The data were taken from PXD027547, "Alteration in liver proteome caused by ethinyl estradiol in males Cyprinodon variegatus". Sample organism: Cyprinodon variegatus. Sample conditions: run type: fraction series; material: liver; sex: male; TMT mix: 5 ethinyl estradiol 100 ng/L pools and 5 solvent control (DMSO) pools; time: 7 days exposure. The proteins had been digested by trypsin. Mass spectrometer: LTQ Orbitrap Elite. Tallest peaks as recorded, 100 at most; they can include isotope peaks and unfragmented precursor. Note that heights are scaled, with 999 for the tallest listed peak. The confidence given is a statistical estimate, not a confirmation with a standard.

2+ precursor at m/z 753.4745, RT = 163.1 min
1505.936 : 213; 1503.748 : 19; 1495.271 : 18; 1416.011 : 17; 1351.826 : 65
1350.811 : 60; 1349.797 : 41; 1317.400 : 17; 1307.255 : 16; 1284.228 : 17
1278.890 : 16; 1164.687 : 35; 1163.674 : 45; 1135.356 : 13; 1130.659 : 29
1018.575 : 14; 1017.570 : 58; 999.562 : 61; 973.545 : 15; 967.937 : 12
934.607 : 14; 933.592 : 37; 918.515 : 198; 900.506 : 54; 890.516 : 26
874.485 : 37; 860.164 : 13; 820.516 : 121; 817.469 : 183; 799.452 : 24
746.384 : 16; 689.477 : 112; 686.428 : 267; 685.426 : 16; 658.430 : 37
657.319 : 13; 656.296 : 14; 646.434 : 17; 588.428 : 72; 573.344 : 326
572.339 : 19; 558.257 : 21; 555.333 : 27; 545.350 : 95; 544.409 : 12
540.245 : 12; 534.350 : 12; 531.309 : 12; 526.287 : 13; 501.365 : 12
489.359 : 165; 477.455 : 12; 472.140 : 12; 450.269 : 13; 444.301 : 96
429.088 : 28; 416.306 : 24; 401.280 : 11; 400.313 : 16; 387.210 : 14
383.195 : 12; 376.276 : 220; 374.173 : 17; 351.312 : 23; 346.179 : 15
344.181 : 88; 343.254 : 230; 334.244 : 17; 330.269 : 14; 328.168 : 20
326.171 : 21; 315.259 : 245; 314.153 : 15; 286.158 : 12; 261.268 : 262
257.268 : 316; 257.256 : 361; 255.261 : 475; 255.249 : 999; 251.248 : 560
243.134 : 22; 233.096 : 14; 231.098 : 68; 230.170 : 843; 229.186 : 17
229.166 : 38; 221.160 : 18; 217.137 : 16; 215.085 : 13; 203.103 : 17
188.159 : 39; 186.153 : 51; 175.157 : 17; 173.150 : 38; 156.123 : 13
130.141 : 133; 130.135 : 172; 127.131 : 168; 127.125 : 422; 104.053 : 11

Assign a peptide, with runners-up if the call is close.
[TMT6plex]-ITELMTVLK[TMT6plex]
Chance of being right: 0.99
Could also be: none in contention

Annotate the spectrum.
230.170 intact tag, 127.125 tag reporter, 573.344 b3, 686.428 b4, 315.259 a1, 343.254 b1, 376.276 y1, 1505.936 parent, 918.515 b6, 817.469 b5, 130.135 tag reporter, 127.131 tag reporter, 489.359 y2, 130.141 tag reporter, 820.516 y5, 689.477 y4, 444.301 b2, 545.350 a3, 344.181 internal TEL, 588.428 y3, 900.506 b6-H2O, 933.592 y6, 658.430 a4, 1130.659 b8, 555.333 b3-H2O, 890.516 a6, 799.452 b5-H2O, 416.306 a2, 326.171 internal TEL-H2O, 328.168 internal LMT-H2O, 374.173 internal ELM, 346.179 internal LMT, 104.053 imm. M

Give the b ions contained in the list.
b1, b2, b3, b4, b5, b6 and b8.